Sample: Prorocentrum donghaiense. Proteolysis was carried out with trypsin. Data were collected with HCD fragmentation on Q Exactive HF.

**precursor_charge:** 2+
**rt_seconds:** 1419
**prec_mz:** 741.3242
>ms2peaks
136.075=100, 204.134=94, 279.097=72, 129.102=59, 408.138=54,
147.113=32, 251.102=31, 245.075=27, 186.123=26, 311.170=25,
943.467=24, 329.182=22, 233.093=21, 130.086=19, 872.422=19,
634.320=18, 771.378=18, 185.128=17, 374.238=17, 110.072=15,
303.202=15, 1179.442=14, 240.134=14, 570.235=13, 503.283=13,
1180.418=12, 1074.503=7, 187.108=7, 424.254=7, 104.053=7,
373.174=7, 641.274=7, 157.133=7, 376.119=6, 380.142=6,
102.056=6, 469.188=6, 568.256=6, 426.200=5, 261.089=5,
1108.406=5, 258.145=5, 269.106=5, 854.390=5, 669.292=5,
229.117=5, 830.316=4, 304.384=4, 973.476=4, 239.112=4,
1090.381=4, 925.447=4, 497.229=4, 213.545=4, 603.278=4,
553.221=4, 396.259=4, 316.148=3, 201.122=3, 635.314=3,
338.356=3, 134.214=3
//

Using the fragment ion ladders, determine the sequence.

The 2+ precursor ion, m/z 741.3242, has neutral mass 1480.634 Da.

The y ladder begins at 19.018 (water plus a proton) and is read from the C-terminus:
y1 147.113: +128.095 = K
y2 204.134: +57.021 = G
y3 303.202: +99.068 = V
y4 374.238: +71.036 = A
y5 503.283: +129.045 = E
y6 634.320: +131.037 = M
y7 771.378: +137.058 = H
y8 872.422: +101.044 = T
y9 943.467: +71.045 = A
y10 1074.503: +131.036 = M
Step from the last y ion to MH+: 407.14 = a gap of unknown composition

For the b series, read from the N-terminus and start from a proton (1.007):
b2 279.097: +278.090 = maybe D + Y, or F + M, or M + M(+15.99); order not shown
b3 408.138: +129.041 = E
b? 1108.406: +700.268 = a gap of unknown composition
b? 1179.442: +71.036 = A
Last b ion to whole peptide (MH+, less water): 284.19 = maybe K + R; order not shown

What the steps support is <278.090>EMATHMEAVGK; they leave the rest open.

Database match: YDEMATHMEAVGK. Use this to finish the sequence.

278.090 Da is YD, whose residues add up to 278.090.
The peptide's calculated mass is 1480.633 Da.

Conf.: high, 99%
Explained peaks: 136.075 Imm-Y; 204.134 y2; 279.097 b2; 129.102 y1-H2O; 408.138 b3; 147.113 y1; 251.102 a2; 245.075 internal DE; 186.123 y2-H2O; 943.467 y9; 130.086 y1-NH3; 872.422 y8; 634.320 y6; 771.378 y7; 374.238 y4; 110.072 Imm-H; 303.202 y3; 1179.442 b10; 503.283 y5; 1074.503 y10; 187.108 y2-NH3; 104.053 Imm-M; 376.119 internal DEM; 380.142 a3; 102.056 Imm-E; 469.188 internal HMEA; 261.089 b2-H2O; 1108.406 b9; 269.106 internal HM; 830.316 b7-H2O; 239.112 internal TH; 925.447 y9-H2O